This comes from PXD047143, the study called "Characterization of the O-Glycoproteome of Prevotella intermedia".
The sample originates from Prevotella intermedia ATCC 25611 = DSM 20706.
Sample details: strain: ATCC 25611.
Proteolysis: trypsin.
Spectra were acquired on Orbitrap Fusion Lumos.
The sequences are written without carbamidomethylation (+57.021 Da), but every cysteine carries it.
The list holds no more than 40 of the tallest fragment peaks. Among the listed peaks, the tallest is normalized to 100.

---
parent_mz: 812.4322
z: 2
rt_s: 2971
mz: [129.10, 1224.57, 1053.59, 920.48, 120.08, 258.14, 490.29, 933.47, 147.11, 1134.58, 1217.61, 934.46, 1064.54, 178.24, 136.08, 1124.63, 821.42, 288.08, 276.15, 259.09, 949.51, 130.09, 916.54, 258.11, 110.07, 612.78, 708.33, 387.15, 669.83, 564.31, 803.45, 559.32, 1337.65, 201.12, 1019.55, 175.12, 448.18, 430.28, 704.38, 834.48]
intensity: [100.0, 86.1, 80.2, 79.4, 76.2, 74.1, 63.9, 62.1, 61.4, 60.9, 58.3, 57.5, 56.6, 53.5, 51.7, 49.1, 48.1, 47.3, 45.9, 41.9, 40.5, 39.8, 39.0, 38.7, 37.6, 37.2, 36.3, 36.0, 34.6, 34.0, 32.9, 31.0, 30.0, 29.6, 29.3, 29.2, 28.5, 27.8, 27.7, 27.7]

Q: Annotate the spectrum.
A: y1 +K 147.11, y2 +E 276.15, y4 +TI 490.29, y6 +VD 704.38, y7 +V 803.45, y8 +L 916.54, y9 +H 1053.59, y10 +A 1124.63, b3 +GAE 258.11, b4 +E 387.15, b7 +LAH 708.33, b8 +L 821.42, b9 +V 920.48, b10 +V 1019.55, b11 +D 1134.58, y1-H2O 129.10, y1-NH3 130.09, y2-H2O 258.14, b12-H2O 1217.61, int(EE) 259.09, immonium H 110.07

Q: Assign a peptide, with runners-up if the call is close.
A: GAEELAHLVVDTIEK, probability 0.99

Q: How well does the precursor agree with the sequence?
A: Calc. m/z 812.4331, error -1.0 ppm.

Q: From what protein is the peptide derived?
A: Formate--tetrahydrofolate ligase (fhs, A0A2D3NBK1), residues 414 to 428.

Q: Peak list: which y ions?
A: y1, y2, y4, y6, y7, y8, y9 and y10.

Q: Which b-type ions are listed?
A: b3, b4, b7, b8, b9, b10 and b11.